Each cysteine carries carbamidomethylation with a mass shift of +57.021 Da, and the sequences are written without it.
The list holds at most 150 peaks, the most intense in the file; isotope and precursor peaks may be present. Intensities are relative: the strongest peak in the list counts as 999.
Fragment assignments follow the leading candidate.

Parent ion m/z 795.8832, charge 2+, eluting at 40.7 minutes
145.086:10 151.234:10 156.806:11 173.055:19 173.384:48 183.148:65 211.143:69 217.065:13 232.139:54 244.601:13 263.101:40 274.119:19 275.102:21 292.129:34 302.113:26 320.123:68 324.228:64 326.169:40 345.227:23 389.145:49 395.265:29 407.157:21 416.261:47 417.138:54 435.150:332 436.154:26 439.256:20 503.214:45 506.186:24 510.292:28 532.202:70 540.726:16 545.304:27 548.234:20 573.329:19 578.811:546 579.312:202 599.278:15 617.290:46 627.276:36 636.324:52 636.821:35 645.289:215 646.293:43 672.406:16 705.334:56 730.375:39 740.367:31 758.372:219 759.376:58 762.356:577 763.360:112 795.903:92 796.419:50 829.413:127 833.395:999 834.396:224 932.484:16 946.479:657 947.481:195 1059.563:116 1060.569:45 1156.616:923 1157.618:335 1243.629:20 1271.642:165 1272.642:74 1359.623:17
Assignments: y2 +GR (232.14) | y3 +L (345.23) | y4 +A (416.26) | y5 +E (545.30) | y6 +C (705.33) | y7 +G (762.36) | y8 +A (833.40) | y9 +I (946.48) | y10 +I (1059.56) | y11 +P (1156.62) | y11(2+) (578.81) | y12 +D (1271.64) | y12(2+) (636.32) | b2 +N(+0.98)G (173.06) | b3 +F (320.12) | b4 +D (435.15) | b5 +P (532.20) | b6 +I (645.29) | b7 +I (758.37) | b8 +A (829.41) | b13 (1359.62) | b3-H2O (302.11) | b4-H2O (417.14) | b6-H2O (627.28) | b7-H2O (740.37) | a3 (292.13) | a4 (407.16) | a6 (617.29) | a7 (730.38) | int(PI-CO) (183.15) | int(PI) (211.14) | int(FD) (263.10) | int(PII) (324.23) | int(DPI) (326.17) | int(PIIA) (395.27) | int(DPII) (439.26) | b4+i (436.15) | y11(2+)+i (579.31) | y12(2+)+i (636.82) | b6+i (646.29) | b7+i (759.38) | y7+i (763.36) | y8+i (834.40) | y9+i (947.48) | y10+i (1060.57) | y11+i (1157.62) | y12+i (1272.64)
Proposed sequence: N(+0.98)GFDPIIAGCEALGR, probability 99%
Modifications: deamidation on N1
Elemental formula: C68H107N19O23S
Calculated monoisotopic mass: 1589.7508 Da
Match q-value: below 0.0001
Species: Ferrimicrobium acidiphilum
Neutral mass: 1589.752 Da
Order not fixed by the main ion series: N1-G2, G14-R15

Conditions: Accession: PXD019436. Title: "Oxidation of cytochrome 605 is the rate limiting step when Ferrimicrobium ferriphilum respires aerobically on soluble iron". The sample was sourced from Ferrimicrobium acidiphilum DSM 19497. Experimental condition: strain: DSM 19497; material: cells. For digestion, trypsin was used. Spectra were recorded on Orbitrap Fusion using HCD fragmentation.